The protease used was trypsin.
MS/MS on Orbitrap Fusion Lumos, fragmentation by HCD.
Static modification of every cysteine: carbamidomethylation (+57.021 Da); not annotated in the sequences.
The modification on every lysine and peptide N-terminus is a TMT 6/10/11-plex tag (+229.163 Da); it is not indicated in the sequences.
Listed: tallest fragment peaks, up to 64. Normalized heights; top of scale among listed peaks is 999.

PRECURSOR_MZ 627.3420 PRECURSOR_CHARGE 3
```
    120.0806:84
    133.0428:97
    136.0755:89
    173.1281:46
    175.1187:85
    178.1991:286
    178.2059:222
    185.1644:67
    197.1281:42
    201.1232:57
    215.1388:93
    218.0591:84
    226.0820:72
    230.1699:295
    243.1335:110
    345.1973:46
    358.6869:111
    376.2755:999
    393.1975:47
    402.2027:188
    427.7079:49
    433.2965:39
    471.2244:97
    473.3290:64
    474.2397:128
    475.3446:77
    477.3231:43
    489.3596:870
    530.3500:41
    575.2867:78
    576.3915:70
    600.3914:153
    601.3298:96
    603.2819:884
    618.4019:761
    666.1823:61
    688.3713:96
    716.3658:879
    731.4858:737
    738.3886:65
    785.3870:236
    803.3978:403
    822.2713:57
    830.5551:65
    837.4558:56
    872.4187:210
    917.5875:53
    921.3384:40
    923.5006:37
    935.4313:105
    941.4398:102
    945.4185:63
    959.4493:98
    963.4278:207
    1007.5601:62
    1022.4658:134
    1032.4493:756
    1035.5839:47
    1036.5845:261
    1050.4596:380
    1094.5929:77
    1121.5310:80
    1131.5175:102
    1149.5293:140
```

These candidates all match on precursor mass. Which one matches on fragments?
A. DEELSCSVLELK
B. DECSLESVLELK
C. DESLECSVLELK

A (DEELSCSVLELK).

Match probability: 0.99
Peak assignments:
y1	376.2755
y2	489.3596
y3	618.4019
y4	731.4858
y5	830.5551
y6	917.5875
b1	345.1973
b2	474.2397
b3	603.2819
b4	716.3658
b5	803.3978
b6	963.4278
b7	1050.4596
b8	1149.5293
y3-18	600.3914
b5-18	785.3870
b6-18	945.4185
b7-18	1032.4493
b8-18	1131.5175
a3	575.2867
a4	688.3713
a6	935.4313
a7	1022.4658
a8	1121.5310
int(LS-28)	173.1281
int(LS)	201.1232
int(EL-28)	215.1388
int(EL)	243.1335
imm. C(cam)	133.0428
whole tag	230.1699